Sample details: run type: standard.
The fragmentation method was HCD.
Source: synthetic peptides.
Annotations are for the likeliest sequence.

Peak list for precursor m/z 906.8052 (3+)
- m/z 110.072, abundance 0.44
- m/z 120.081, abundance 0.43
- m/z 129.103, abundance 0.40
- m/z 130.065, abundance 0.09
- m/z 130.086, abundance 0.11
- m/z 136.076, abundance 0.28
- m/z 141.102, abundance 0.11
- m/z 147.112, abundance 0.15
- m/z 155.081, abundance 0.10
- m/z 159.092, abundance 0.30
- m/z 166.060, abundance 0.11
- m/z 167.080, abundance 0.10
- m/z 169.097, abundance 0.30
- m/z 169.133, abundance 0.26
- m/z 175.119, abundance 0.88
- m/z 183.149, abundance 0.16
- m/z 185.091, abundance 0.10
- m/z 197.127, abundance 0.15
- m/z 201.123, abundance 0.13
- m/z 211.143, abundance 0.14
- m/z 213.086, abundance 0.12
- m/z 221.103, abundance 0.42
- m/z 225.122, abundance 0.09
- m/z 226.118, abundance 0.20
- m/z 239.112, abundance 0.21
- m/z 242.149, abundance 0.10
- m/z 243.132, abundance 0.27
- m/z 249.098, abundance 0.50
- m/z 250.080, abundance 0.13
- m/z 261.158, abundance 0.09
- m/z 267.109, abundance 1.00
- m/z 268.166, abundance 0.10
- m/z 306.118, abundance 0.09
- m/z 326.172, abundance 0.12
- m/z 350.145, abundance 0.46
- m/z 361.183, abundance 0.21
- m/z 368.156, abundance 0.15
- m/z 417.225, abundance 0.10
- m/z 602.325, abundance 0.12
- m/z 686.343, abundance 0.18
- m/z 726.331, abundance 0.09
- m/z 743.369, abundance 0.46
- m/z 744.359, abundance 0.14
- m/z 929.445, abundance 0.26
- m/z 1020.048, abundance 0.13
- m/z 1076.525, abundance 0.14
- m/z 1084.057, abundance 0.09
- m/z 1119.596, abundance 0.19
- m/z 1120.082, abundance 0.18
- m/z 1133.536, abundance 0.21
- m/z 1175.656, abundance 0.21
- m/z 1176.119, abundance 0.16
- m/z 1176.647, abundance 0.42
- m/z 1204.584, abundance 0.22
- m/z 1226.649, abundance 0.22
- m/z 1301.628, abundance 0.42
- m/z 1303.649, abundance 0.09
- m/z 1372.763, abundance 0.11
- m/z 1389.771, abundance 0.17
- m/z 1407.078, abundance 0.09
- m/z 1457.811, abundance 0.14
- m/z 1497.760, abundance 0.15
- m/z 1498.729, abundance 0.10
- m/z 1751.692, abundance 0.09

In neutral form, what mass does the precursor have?
Taking the proton mass 1.00728 off the m/z and then multiplying by 3 gives 2717.394 Da.

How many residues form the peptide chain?
25 residues in total.

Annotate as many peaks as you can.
{"110.07": "immonium H", "120.08": "immonium F", "141.10": "int PA-CO", "155.08": "int GP", "159.09": "immonium W", "167.08": "int SP-H2O", "169.10": "int PA", "169.13": "int PV-CO", "175.12": "y1", "185.09": "int SP", "197.13": "int PV", "201.12": "int LS", "226.12": "int PAG", "239.11": "a2", "249.10": "b2-H2O", "267.11": "b2", "268.17": "int VPA", "326.17": "int PVE", "350.15": "b3-H2O", "361.18": "y3", "368.16": "b3", "602.33": "b11-H2O²⁺", "686.34": "y6", "726.33": "y7-NH3", "743.37": "y7", "929.45": "y8", "1076.53": "y9", "1084.06": "y20²⁺", "1119.60": "y21²⁺", "1133.54": "y10", "1176.12": "y22²⁺", "1204.58": "y11", "1226.65": "y23²⁺", "1301.63": "y12", "1497.76": "y14"}

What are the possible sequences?
EHTLAEALRLSPVPAGFWGPVEADR
Estimated probability: 99%
Also possible: none

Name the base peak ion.
Identity of m/z 267.109: b2 - the first 2 residues (EH), charge 1+.

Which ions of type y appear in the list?
y1, y3, y6, y7, y8, y9, y10, y11, y12, y14, y20, y21, y22 and y23.